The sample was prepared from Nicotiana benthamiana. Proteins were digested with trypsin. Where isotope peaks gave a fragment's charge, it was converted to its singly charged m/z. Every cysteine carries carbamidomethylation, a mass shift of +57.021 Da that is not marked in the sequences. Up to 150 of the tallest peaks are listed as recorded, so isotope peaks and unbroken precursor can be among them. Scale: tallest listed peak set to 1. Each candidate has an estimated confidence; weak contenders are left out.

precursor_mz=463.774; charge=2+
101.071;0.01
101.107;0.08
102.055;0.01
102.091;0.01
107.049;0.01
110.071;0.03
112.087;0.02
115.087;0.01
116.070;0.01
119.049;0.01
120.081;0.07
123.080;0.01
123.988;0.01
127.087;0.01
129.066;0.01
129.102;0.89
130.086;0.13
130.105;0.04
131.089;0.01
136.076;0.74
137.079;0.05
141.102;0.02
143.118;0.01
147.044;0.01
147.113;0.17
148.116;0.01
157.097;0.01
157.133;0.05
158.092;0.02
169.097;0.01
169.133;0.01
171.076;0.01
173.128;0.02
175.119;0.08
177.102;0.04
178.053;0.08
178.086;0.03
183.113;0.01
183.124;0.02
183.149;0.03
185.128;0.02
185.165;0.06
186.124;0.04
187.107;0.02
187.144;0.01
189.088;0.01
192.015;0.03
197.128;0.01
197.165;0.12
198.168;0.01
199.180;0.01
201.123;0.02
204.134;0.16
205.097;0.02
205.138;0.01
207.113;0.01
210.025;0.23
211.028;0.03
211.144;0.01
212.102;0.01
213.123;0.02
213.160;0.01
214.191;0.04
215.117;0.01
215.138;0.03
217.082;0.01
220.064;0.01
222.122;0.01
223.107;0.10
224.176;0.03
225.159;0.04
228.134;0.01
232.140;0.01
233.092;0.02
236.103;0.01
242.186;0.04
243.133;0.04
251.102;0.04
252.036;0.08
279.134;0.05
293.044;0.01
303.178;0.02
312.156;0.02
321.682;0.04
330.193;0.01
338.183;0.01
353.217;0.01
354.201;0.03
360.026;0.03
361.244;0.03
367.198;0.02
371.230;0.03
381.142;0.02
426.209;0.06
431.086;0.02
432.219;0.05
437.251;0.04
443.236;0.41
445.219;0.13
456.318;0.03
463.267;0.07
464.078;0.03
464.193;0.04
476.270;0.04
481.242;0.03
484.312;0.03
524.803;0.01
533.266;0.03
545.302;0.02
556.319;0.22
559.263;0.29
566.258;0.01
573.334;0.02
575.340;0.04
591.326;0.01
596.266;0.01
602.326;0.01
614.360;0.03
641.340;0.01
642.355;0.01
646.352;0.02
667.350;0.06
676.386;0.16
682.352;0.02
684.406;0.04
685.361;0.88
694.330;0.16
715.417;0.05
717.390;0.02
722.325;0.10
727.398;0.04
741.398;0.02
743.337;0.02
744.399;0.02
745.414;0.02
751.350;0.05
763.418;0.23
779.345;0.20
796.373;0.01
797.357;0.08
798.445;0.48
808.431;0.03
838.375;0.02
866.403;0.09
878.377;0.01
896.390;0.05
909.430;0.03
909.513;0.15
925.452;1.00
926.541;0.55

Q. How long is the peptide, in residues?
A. It has 8 residues.

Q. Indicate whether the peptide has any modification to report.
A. The answer is no.

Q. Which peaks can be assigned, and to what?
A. 175.119 (y1 +R), 232.140 (y2 +G), 443.236 (y4 +PN), 222.122 (y4²⁺), 556.319 (y5 +I), 685.361 (y6 +E), 798.445 (y7 +I), 242.186 (b2 +KI), 371.230 (b3 +E), 484.312 (b4 +I), 158.092 (y1-NH3), 426.209 (y4-NH3), 667.350 (y6-H2O), 224.176 (b2-H2O), 225.159 (b2-NH3), 353.217 (b3-H2O), 354.201 (b3-NH3), 101.107 (a1), 214.191 (a2), 456.318 (a4), 926.541 (precursor), 102.055 (imm. E), 112.087 (imm. R-NH3)

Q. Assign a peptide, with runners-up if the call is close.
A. KIEIPNGR
Estimated confidence: 99%

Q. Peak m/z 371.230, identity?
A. The peak at m/z 371.230 is assigned to b3, which represents the first 3 residues (KIE), charge 1+.

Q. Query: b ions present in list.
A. b2, b3 and b4.